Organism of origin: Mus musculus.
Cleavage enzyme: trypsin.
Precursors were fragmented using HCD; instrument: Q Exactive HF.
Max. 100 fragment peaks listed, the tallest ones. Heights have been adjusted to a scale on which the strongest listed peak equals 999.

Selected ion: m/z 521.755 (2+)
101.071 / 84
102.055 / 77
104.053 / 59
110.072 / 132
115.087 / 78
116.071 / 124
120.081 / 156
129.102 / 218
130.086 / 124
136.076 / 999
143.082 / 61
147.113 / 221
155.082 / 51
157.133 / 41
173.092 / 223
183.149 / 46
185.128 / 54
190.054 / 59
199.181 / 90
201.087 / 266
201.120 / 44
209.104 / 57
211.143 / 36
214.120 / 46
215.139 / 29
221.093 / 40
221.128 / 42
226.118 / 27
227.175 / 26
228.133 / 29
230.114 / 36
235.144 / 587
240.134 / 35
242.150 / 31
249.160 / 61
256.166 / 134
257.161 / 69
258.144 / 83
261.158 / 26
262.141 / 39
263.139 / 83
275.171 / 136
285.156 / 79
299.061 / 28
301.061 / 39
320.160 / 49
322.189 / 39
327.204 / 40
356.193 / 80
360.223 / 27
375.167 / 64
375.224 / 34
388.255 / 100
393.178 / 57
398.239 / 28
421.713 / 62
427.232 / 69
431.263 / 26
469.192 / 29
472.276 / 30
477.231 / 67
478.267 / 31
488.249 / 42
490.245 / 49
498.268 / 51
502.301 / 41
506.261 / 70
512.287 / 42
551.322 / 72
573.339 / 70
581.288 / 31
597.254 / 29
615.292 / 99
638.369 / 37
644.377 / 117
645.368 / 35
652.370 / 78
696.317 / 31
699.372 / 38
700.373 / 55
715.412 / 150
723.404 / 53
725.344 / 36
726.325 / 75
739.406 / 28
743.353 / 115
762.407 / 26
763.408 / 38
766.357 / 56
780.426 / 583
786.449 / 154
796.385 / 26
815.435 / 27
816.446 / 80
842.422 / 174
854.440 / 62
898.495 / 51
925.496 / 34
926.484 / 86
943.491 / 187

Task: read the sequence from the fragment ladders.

Given a precursor m/z of 521.755 and a charge of 2+, the neutral mass equals 1041.495 Da.

Beginning at water plus a proton (19.018), read the y ions from the C-terminus:
y1 147.113: +128.095 = K
y2 262.141: +115.028 = D
y3 375.224: +113.083 = L/I
y4 512.287: +137.063 = H
y5 615.292: +103.005 = C
y6 743.353: +128.061 = Q
y7 842.422: +99.069 = V
Step from the last y ion to MH+: 200.08 = tentatively A + E, or C + P, order unknown

Partial sequence: [200.08 Da]VQCHLDK. Any L could be I.

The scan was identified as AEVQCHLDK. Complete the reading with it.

200.08: AE, 200.080 by calculation
The peptide's calculated mass is 1041.491 Da.

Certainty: near certain, 99%
Fragment assignments: y1 +K 147.113; y2 +D 262.141; y3 +L 375.224; y4 +H 512.287; y5 +C 615.292; y6 +Q 743.353; y7 +V 842.422; y7^2 421.713; b2 +AE 201.087; y1-H2O 129.102; y1-NH3 130.086; y6-H2O 725.344; y6-NH3 726.325; y8-H2O^2 477.231; a2 173.092; imm(Q) 101.071; imm(E) 102.055; imm(H) 110.072